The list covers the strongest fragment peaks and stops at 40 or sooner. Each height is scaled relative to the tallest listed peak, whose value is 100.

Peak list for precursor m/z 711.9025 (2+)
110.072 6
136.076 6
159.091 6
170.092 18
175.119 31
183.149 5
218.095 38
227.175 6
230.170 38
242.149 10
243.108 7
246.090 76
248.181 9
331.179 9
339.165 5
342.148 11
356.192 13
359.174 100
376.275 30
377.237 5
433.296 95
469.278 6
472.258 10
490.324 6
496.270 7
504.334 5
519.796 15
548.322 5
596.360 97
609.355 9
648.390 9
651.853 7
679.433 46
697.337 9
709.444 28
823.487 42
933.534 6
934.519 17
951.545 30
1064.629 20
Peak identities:
136.076	immonium Y
218.095	a2
227.175	int. LL
230.170	cleaved tag
242.149	int. LQ
243.108	int. QN
246.090	b2
331.179	a3
342.148	b3-NH3
356.192	int. LQN
359.174	b3
376.275	y1
433.296	y2
469.278	int. LLQN
472.258	b4
596.360	y3
697.337	b6-NH3
709.444	y4
823.487	y5
934.519	y6-NH3
951.545	y6
1064.629	y7
Likeliest peptide: NMLLQNLYGK(tmt), 99%
Elemental formula: C61[13C]4H108N15[15N]O17S; Calculated mass: 1421.7904 Da; Share of listed intensity explained: 78%; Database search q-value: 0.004; Measured neutral mass: 1421.790 Da; Residues the ladder does not order: N1-M2

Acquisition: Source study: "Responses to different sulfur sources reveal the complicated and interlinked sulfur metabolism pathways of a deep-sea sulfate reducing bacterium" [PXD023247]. The sample was taken from Oceanidesulfovibrio marinus. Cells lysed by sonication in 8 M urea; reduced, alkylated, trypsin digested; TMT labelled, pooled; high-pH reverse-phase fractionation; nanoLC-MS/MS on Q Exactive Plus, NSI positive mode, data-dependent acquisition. Sample details: run type: fraction series; strain: CS1; material: cells. The protease used was trypsin. Instrument = Q Exactive Plus; fragmentation = HCD.